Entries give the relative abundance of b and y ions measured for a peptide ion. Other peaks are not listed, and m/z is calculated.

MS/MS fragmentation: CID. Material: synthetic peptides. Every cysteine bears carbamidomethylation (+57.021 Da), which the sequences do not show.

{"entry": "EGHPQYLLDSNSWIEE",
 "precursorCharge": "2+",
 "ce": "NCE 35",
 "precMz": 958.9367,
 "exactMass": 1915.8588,
 "ms2": [[277.103,3,"y2"],[324.130,3,"b3"],[390.187,18,"y3"],[469.740,2,"b8 2+"],[527.254,3,"b9 2+"],[549.242,7,"b5"],[570.770,5,"b10 2+"],[576.266,11,"y4"],[627.791,3,"b11 2+"],[663.298,10,"y5"],[671.307,7,"b12 2+"],[712.305,13,"b6"],[764.347,55,"b13 2+"],[777.341,9,"y6"],[820.889,95,"b14 2+"],[825.389,32,"b7"],[864.373,15,"y7"],[865.905,8,"y14 2+"],[885.410,100,"b15 2+"],[894.415,14,"y15 2+"],[938.473,49,"b8"],[979.400,10,"y8"],[1053.500,37,"b9"],[1092.484,19,"y9"],[1140.532,14,"b10"],[1205.568,9,"y10"],[1254.575,19,"b11"],[1341.607,28,"b12"],[1368.632,5,"y11"],[1527.686,51,"b13"],[1593.743,5,"y13"],[1640.770,58,"b14"]]}

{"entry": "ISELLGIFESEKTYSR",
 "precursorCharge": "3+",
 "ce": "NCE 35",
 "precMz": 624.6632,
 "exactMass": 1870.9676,
 "ms2": [[201.123,4,"b2"],[330.166,4,"b3"],[425.214,3,"y3"],[435.719,2,"y7 2+"],[443.250,7,"b4"],[500.241,1,"y8 2+"],[526.262,2,"y4"],[556.334,8,"b5"],[573.775,6,"y9 2+"],[613.356,16,"b6"],[630.317,1,"y10 2+"],[658.828,64,"y11 2+"],[715.370,31,"y12 2+"],[726.440,2,"b7"],[771.912,18,"y13 2+"],[836.433,100,"y14 2+"],[879.949,49,"y15 2+"]]}

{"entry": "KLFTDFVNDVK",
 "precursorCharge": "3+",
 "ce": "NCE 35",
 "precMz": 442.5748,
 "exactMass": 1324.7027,
 "ms2": [[147.113,3,"y1"],[238.129,5,"y4 2+"],[242.186,4,"b2"],[245.655,2,"b4 2+"],[246.181,6,"y2"],[287.663,17,"y5 2+"],[303.168,4,"b5 2+"],[361.208,45,"y3"],[376.703,22,"b6 2+"],[389.255,8,"b3"],[418.711,18,"y7 2+"],[426.237,62,"b7 2+"],[469.235,2,"y8 2+"],[475.251,100,"y4"],[483.258,3,"b8 2+"],[490.302,5,"b4"],[540.772,14,"b9 2+"],[542.769,4,"y9 2+"],[574.320,42,"y5"],[590.306,8,"b10 2+"],[599.311,3,"y10 2+"],[605.329,44,"b5"],[721.388,7,"y6"],[752.398,32,"b6"],[836.415,2,"y7"],[851.466,2,"b7"]]}

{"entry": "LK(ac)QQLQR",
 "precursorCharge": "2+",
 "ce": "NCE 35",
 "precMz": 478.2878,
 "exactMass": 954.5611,
 "ms2": [[175.119,10,"y1"],[284.197,47,"b2"],[303.178,19,"y2"],[327.203,2,"b5 2+"],[412.255,9,"b3"],[416.262,12,"y3"],[421.746,17,"y6 2+"],[540.314,6,"b4"],[544.320,20,"y4"],[653.398,12,"b5"],[672.379,100,"y5"],[781.457,10,"b6"],[842.484,2,"y6"]]}

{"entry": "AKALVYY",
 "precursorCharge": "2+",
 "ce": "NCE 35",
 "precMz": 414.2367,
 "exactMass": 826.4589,
 "ms2": [[182.081,58,"y1"],[200.139,12,"b2"],[242.168,1,"b5 2+"],[323.700,7,"b6 2+"],[345.145,68,"y2"],[378.718,1,"y6 2+"],[384.261,36,"b4"],[444.213,32,"y3"],[483.329,69,"b5"],[557.297,2,"y4"],[628.334,24,"y5"],[646.392,100,"b6"],[756.429,1,"y6"]]}

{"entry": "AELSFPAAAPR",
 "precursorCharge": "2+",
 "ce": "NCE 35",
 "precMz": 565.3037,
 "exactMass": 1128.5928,
 "ms2": [[175.119,6,"y1"],[201.087,10,"b2"],[243.145,2,"y5 2+"],[272.172,11,"y2"],[314.171,12,"b3"],[343.209,13,"y3"],[365.206,4,"y7 2+"],[401.203,14,"b4"],[414.246,4,"y4"],[465.264,24,"y9 2+"],[485.283,7,"y5"],[529.785,10,"y10 2+"],[548.271,60,"b5"],[582.336,100,"y6"],[645.324,3,"b6"],[716.361,3,"b7"],[729.404,22,"y7"],[787.398,6,"b8"],[816.436,25,"y8"],[858.436,7,"b9"],[929.520,14,"y9"],[955.488,4,"b10"]]}

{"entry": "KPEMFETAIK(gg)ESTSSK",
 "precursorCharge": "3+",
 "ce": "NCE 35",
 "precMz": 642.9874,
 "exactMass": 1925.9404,
 "ms2": [[226.155,8,"b2"],[234.145,8,"y2"],[243.623,24,"b4 2+"],[321.177,14,"y3"],[355.198,11,"b3"],[381.678,5,"b6 2+"],[422.225,19,"y4"],[432.202,8,"b7 2+"],[440.722,41,"y7 2+"],[467.721,11,"b8 2+"],[486.238,14,"b4"],[497.264,51,"y8 2+"],[509.257,54,"y5"],[524.263,8,"b9 2+"],[532.783,16,"y9 2+"],[583.307,16,"y10 2+"],[633.307,100,"b5"],[647.828,3,"y11 2+"],[709.853,27,"b11 2+"],[721.362,5,"y12 2+"],[753.369,14,"b12 2+"],[762.349,22,"b6"],[786.882,22,"y13 2+"],[803.893,16,"b13 2+"],[847.409,16,"b14 2+"],[851.404,19,"y14 2+"],[863.397,30,"b7"],[880.437,86,"y7"],[890.925,24,"b15 2+"],[899.930,62,"y15 2+"],[934.434,59,"b8"],[993.521,22,"y8"],[1047.518,46,"b9"],[1064.558,11,"y9"]]}

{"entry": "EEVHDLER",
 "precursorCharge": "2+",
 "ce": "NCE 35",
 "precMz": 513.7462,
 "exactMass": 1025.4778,
 "ms2": [[175.119,16,"y1"],[248.114,3,"b4 2+"],[259.092,19,"b2"],[304.162,10,"y2"],[335.169,76,"y5 2+"],[358.161,7,"b3"],[384.704,100,"y6 2+"],[417.246,34,"y3"],[426.690,3,"b7 2+"],[449.225,34,"y7 2+"],[495.220,43,"b4"],[532.273,74,"y4"],[610.247,10,"b5"],[669.331,91,"y5"],[723.331,5,"b6"],[768.400,28,"y6"],[852.373,12,"b7"],[897.442,5,"y7"]]}

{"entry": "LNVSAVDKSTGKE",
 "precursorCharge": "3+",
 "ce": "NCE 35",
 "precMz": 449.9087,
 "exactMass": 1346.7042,
 "ms2": [[148.060,4,"y1"],[228.134,16,"b2"],[325.179,2,"y6 2+"],[327.203,5,"b3"],[382.693,2,"y7 2+"],[414.235,4,"b4"],[432.227,22,"y8 2+"],[434.225,6,"y4"],[467.746,19,"y9 2+"],[508.275,1,"b10 2+"],[511.262,29,"y10 2+"],[521.257,3,"y5"],[536.785,5,"b11 2+"],[560.796,100,"y11 2+"],[600.833,12,"b12 2+"],[617.817,31,"y12 2+"]]}

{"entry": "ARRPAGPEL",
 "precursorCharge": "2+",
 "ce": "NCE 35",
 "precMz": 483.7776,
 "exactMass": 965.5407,
 "ms2": [[228.146,4,"b2"],[305.183,4,"b6 2+"],[353.709,11,"b7 2+"],[358.197,11,"y3"],[384.247,14,"b3"],[415.219,7,"y4"],[418.230,100,"b8 2+"],[448.259,4,"y8 2+"],[583.309,21,"y6"],[739.410,7,"y7"]]}

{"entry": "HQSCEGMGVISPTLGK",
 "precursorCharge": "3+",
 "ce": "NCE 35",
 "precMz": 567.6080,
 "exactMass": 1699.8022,
 "ms2": [[204.134,1,"y2"],[317.218,2,"y3"],[358.221,13,"y7 2+"],[407.755,5,"y8 2+"],[415.650,5,"b7 2+"],[436.266,10,"y9 2+"],[444.160,18,"b8 2+"],[493.695,100,"b9 2+"],[501.786,4,"y10 2+"],[513.187,3,"b4"],[515.319,21,"y5"],[530.297,4,"y11 2+"],[550.237,55,"b10 2+"],[593.753,19,"b11 2+"],[594.818,5,"y12 2+"],[602.351,48,"y6"],[642.230,2,"b5"],[692.803,5,"b13 2+"],[699.252,8,"b6"],[715.435,97,"y7"],[718.350,1,"y14 2+"],[749.345,10,"b14 2+"],[777.856,2,"b15 2+"],[814.503,5,"y8"],[830.292,10,"b7"],[871.525,11,"y9"],[887.313,18,"b8"],[986.382,13,"b9"]]}

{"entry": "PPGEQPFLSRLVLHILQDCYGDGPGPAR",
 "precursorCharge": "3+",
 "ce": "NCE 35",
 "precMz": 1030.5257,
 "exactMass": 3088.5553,
 "ms2": [[381.177,3,"b4"],[497.283,2,"y5"],[509.235,3,"b5"],[554.305,66,"y6"],[555.291,20,"b10 2+"],[611.833,2,"b11 2+"],[661.367,4,"b12 2+"],[669.331,2,"y7"],[717.909,3,"b13 2+"],[726.353,3,"y8"],[786.438,21,"b14 2+"],[828.383,7,"y15 2+"],[842.980,20,"b15 2+"],[866.441,3,"b8"],[884.925,2,"y16 2+"],[889.416,5,"y9"],[899.522,17,"b16 2+"],[934.460,2,"y17 2+"],[953.473,1,"b9"],[963.552,17,"b17 2+"],[991.002,2,"y18 2+"],[1021.065,16,"b18 2+"],[1049.447,18,"y10"],[1069.052,1,"y19 2+"],[1101.080,1,"b19 2+"],[1109.574,3,"b10"],[1112.568,4,"y20 2+"],[1164.474,11,"y11"],[1169.110,3,"y21 2+"],[1182.612,4,"b20 2+"],[1211.123,2,"b21 2+"],[1222.658,2,"b11"],[1242.644,2,"y22 2+"],[1268.636,100,"b22 2+"],[1291.171,22,"y23 2+"],[1292.532,24,"y12"],[1297.147,3,"b23 2+"],[1321.726,5,"b12"],[1355.200,3,"y24 2+"],[1374.184,2,"b25 2+"],[1405.616,15,"y13"],[1419.721,2,"y25 2+"],[1434.810,6,"b13"],[1448.232,2,"y26 2+"],[1458.229,5,"b27 2+"],[1496.759,4,"y27 2+"],[1518.701,6,"y14"],[1571.869,3,"b14"],[1655.760,2,"y15"]]}